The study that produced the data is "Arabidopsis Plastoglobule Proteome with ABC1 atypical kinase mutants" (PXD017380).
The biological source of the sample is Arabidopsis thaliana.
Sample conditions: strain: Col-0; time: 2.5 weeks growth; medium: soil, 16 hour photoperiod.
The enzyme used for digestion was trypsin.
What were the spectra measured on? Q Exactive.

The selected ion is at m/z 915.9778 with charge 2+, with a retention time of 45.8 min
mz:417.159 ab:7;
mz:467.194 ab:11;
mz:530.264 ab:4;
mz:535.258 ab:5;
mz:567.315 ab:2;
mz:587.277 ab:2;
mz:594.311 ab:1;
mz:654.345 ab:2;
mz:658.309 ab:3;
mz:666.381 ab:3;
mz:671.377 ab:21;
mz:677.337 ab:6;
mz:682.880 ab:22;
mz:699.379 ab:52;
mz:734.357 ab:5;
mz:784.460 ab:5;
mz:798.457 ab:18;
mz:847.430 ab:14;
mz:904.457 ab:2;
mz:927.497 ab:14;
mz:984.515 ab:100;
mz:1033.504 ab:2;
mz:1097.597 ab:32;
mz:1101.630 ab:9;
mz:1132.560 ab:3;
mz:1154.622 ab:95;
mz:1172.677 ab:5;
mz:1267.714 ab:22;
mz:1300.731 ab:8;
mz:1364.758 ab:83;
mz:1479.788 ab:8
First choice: FGFDPLGLGEVPANLER
Confidence: 0.99
Modifications: none; Matched intensity: 87%; Cleavages seen: 9 of 16; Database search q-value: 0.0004; Source protein: Chlorophyll a-b binding protein 6, chloroplastic (LHCA1, Q01667); Protein positions: 66-82; Observed mass: 1829.941 Da; Residues whose order the peaks leave open: F1-F3, P12-R17
Peak labels: b4 = 467.194, internal-PLGLGE = 567.315, b6 = 677.337, y13²⁺ = 682.880, y6 = 699.379, b7 = 734.357, y7 = 798.457, b8 = 847.430, b9 = 904.457, y8 = 927.497, y9 = 984.515, b10 = 1033.504, y10 = 1097.597, b11 = 1132.560, y11 = 1154.622, y12 = 1267.714, y13 = 1364.758, y14 = 1479.788